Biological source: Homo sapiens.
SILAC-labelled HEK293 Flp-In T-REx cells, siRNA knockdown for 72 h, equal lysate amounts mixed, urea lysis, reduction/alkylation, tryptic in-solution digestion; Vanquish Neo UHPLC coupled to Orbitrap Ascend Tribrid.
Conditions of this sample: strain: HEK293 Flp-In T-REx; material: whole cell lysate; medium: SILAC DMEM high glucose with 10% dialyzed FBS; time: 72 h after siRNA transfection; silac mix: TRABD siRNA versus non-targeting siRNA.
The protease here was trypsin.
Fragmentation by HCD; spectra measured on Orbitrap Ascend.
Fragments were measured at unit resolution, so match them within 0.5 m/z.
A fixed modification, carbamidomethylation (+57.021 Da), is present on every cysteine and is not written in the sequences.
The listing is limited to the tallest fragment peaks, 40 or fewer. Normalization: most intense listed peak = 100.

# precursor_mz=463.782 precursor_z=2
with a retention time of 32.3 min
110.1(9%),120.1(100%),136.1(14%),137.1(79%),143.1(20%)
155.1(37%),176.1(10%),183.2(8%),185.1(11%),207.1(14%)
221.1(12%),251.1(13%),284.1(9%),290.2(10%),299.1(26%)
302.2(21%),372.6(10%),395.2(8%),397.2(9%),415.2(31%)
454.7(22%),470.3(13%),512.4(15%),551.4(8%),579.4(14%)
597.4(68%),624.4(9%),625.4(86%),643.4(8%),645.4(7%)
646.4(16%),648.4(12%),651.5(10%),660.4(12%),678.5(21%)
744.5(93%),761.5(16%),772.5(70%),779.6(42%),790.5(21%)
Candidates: {"FTR[+10.0083]PLFK[+8.0142]": "99%"}
PTMs: a heavy SILAC label on R3 and a heavy SILAC label on K7
Explained intensity: 47%
Ion assignments:
110.1(9%) = ?,120.1(100%) = ?,136.1(14%) = ?,137.1(79%) = y1-H2O,143.1(20%) = ?
155.1(37%) = y1,176.1(10%) = ?,183.2(8%) = ?,185.1(11%) = ?,207.1(14%) = ?
221.1(12%) = a2,251.1(13%) = ?,284.1(9%) = ?,290.2(10%) = ?,299.1(26%) = ?
302.2(21%) = y2,372.6(10%) = ?,395.2(8%) = ?,397.2(9%) = b3-H2O,415.2(31%) = b3 or y3
454.7(22%) = precursor-H2O²⁺,470.3(13%) = ?,512.4(15%) = y4,551.4(8%) = ?,579.4(14%) = ?
597.4(68%) = ?,624.4(9%) = ?,625.4(86%) = b5,643.4(8%) = ?,645.4(7%) = ?
646.4(16%) = ?,648.4(12%) = ?,651.5(10%) = ?,660.4(12%) = y5-H2O,678.5(21%) = y5
744.5(93%) = ?,761.5(16%) = y6-H2O,772.5(70%) = b6,779.6(42%) = y6,790.5(21%) = ?